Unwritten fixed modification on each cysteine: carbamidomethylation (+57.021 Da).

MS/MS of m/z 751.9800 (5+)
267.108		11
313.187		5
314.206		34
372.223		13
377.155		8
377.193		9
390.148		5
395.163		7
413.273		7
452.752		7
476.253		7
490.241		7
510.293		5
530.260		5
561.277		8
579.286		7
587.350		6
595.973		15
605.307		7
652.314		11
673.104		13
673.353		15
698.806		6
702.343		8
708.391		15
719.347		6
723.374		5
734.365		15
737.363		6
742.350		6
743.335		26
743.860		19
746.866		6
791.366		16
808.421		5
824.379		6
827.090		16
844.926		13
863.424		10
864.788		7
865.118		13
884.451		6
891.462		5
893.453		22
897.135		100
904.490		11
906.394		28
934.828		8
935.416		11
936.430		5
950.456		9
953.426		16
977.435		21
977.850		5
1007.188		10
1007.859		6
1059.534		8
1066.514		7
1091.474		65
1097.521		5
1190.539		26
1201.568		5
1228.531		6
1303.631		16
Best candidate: EHQLASASELPLGSRPAPQ[Deamidated]PPVPRPEHCEGAAAGLK
Chance of being right: 0.65
Other candidates: EHQLASASELPLGSRPAPQPPVPRPEHCEGAAAGLK via the M+1 peak (0.25)
Protein: Protein ZNRD2 (ZNRD2, O60232) | Residues: 98-133 | Observed mass: 3754.864 Da
Explained peaks for the first candidate:
- y7, 587.350
- y14++, 746.866
- y16++, 844.926
- y17++, 893.453
- y17+++, 595.973
- y23+++, 808.421
- y25+++, 865.118
- y29+++, 1007.188
- b2, 267.108
- b3, 395.163
- b5, 579.286
- b7, 737.363
- b8, 824.379
- b9, 953.426
- b10, 1066.514
- y17-H2O++, 884.451
- b3-H2O, 377.155
- b4-H2O, 490.241
- b5-H2O, 561.277
- b7-H2O, 719.347
- b9-H2O, 935.416
- b14-NH3++, 702.343
- internal QLA, 313.187

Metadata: The sample derives from Homo sapiens. Sample details: material: glioblastoma cell line cells. How were the ions fragmented? By HCD.